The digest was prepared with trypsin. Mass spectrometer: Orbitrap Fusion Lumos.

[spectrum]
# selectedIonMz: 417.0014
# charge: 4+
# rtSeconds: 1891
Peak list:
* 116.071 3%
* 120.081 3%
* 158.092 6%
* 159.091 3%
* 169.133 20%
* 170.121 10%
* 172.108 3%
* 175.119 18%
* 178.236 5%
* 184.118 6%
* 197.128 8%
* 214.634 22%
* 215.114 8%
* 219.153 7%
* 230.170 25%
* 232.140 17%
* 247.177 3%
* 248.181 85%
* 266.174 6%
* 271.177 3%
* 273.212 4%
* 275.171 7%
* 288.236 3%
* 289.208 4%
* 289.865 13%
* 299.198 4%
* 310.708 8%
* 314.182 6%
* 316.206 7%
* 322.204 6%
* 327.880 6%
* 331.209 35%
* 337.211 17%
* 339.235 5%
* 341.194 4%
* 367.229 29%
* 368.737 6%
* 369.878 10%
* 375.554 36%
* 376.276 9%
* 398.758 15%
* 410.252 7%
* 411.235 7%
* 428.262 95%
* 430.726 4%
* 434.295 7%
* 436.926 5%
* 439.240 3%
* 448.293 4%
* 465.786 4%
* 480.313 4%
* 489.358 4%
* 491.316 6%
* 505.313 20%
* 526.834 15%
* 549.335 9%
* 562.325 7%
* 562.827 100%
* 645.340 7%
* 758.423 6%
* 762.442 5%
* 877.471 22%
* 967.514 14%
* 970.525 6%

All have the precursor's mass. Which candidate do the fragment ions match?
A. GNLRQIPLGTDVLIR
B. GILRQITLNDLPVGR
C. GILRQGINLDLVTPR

Answer: B
Matched ions (b and y): 1 for A, 9 for B and 1 for C.

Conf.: 99%
Marked peaks: y1-NH3 = 158.092 | internal-PV-CO = 169.133 | y1 = 175.119 | internal-PV = 197.128 | y4 2+ = 214.634 | y2-NH3 = 215.114 | y2 = 232.140 | y5 2+ = 271.177 | y3-NH3 = 314.182 | y3 = 331.209 | y4-H2O = 410.252 | y4-NH3 = 411.235 | y4 = 428.262 | b8 2+ = 448.293 | b9 2+ = 505.313 | b10 2+ = 562.827 | y9-NH3 = 967.514